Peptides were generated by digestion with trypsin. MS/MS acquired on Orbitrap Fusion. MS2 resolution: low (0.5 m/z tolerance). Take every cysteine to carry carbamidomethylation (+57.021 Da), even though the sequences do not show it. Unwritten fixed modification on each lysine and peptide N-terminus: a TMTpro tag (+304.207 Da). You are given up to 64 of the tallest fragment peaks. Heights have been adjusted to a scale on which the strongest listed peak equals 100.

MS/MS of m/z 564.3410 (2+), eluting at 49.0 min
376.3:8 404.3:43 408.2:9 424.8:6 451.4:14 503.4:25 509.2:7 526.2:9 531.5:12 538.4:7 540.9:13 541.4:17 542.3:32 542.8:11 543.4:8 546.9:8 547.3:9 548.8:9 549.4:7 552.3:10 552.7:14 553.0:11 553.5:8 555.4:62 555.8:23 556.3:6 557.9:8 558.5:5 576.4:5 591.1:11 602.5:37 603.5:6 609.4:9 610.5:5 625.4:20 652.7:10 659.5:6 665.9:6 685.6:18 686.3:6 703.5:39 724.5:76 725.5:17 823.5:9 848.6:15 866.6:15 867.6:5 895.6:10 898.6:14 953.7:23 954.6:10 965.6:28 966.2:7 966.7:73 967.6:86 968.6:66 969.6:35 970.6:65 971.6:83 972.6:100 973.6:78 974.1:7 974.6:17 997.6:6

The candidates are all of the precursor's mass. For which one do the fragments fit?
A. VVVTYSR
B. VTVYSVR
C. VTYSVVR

A

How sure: 99%
Peak assignments: a(1) = 376.3 | b(1) = 404.3 | y(3)-NH3 = 408.2 | b(2) = 503.4 | y(4)-NH3 = 509.2 | y(4) = 526.2 | parent-H2O++ = 555.4 | b(3) = 602.5 | b(3) isotope = 603.5 | y(5) = 625.4 | b(4)-H2O = 685.6 | b(4) = 703.5 | y(6) = 724.5 | y(6) isotope = 725.5 | b(5)-H2O = 848.6 | b(5) = 866.6 | b(5) isotope = 867.6 | b(6) = 953.7 | b(6) isotope = 954.6